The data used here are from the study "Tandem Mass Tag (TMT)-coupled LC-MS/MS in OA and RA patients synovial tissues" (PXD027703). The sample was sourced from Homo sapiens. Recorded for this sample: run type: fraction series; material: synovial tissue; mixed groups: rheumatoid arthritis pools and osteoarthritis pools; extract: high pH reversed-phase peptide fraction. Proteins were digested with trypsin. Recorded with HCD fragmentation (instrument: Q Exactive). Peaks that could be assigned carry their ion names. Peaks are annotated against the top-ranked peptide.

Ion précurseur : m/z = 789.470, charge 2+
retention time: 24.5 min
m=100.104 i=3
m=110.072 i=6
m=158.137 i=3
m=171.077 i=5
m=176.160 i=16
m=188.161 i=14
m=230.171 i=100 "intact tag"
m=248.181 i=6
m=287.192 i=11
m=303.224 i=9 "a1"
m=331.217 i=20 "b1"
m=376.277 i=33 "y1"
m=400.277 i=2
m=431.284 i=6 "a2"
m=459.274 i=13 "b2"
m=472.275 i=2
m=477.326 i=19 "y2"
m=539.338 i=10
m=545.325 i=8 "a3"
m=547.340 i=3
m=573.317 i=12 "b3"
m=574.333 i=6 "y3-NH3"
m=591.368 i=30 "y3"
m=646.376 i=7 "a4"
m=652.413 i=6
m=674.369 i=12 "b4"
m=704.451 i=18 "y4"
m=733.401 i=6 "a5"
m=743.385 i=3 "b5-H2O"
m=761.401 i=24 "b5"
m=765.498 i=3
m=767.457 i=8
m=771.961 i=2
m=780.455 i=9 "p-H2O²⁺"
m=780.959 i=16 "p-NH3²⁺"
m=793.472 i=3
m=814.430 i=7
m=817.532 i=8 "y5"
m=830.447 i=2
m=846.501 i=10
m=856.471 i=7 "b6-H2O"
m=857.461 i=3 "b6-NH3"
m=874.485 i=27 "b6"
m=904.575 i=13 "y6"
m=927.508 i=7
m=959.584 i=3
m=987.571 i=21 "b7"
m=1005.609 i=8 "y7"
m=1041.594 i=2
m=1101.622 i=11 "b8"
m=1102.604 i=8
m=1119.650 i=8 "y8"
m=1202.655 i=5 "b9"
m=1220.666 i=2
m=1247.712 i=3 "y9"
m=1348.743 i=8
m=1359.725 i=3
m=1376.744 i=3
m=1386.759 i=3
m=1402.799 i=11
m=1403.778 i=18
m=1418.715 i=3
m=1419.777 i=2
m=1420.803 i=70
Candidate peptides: {"[TMT6plex]-TQNTSLINTK[TMT6plex]": 0.99}
Modified residues: a TMT 6/10/11-plex tag on the N-terminus and a TMT 6/10/11-plex tag on K10 | Elemental formula: C62[13C]8H122N16[15N]2O22 | Cleavages seen: 9 of 9 | Peptide ends: one end was not made by the enzyme | Residues whose order the peaks leave open: none